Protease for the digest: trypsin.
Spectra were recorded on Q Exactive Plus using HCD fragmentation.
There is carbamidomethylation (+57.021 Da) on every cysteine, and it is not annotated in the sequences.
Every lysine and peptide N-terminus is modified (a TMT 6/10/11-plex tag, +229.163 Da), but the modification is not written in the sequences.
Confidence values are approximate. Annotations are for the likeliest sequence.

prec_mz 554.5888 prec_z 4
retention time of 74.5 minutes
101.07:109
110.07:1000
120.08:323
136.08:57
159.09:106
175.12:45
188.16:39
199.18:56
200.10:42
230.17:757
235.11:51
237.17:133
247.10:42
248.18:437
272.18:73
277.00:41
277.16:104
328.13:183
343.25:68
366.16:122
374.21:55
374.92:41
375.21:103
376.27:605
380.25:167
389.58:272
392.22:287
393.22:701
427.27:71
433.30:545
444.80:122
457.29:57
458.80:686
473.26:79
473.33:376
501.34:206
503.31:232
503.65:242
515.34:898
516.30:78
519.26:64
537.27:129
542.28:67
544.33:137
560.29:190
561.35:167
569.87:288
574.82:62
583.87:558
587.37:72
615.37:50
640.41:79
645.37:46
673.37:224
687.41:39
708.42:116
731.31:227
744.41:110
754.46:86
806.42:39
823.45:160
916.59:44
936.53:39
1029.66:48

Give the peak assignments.
376.27 y1, 433.30 y2, 561.35 y3, 708.42 y4, 823.45 y5, 936.53 y6, 343.25 b1, 916.59 b4, 458.80 b4++, 1029.66 b5, 515.34 b5++, 583.87 b6++, 389.58 b6+++, 640.41 b7++, 427.27 b7+++, 754.46 b9++, 503.31 b9+++, 544.33 y3-NH3, 806.42 y5-NH3, 101.07 Q immonium, 110.07 H immonium, 120.08 F immonium, 230.17 tag ion, 503.65 b9+++ 13C

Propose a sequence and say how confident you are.
  LKSELHLLDFQGK (0.99)

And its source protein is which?
Probable U3 small nucleolar RNA-associated protein 11 (Utp11, Q9CZJ1), residues 119 to 131.

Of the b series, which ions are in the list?
b1, b4, b5, b6, b7 and b9.

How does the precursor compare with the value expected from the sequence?
Calculated m/z 554.5909 implies an error of -3.8 ppm.